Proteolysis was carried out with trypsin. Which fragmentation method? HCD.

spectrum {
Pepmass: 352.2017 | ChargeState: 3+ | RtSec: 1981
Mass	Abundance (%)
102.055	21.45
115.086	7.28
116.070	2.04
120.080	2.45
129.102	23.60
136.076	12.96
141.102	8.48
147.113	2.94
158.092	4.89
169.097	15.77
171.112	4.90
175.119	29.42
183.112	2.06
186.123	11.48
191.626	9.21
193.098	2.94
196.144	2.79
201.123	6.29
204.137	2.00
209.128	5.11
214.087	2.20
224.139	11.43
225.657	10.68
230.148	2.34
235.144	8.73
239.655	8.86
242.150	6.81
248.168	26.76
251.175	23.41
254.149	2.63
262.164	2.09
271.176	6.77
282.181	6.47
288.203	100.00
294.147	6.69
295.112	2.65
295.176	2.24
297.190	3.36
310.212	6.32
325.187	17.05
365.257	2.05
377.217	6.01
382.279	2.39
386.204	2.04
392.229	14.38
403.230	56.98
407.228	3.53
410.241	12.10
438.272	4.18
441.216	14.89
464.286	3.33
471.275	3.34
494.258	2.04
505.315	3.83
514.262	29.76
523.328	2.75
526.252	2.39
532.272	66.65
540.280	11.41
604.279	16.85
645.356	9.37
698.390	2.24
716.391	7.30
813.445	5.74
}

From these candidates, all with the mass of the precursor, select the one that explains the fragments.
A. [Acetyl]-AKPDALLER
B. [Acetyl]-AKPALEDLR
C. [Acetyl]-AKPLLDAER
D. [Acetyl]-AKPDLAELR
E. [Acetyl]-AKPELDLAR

The answer is B. Matched b and y ions: 7 for A, 13 for B, 6 for C, 8 for D and 6 for E.

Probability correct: 99%
Assignments:
102.055 immonium E
141.102 internal PA-CO
158.092 y1-NH3+
169.097 internal PA
175.119 y1+
224.139 b2-H2O+
242.150 b2+
262.164 b5++
271.176 y2-NH3+
282.181 internal PAL
288.203 y2+
297.190 internal KPA
386.204 y3-NH3+
392.229 b4-H2O+
403.230 y3+
407.228 y7++
410.241 b4+
471.275 y8++
505.315 b5-H2O+
514.262 y4-H2O+
523.328 b5+
526.252 internal PALED
532.272 y4+
645.356 y5+
698.390 y6-H2O+
716.391 y6+
813.445 y7+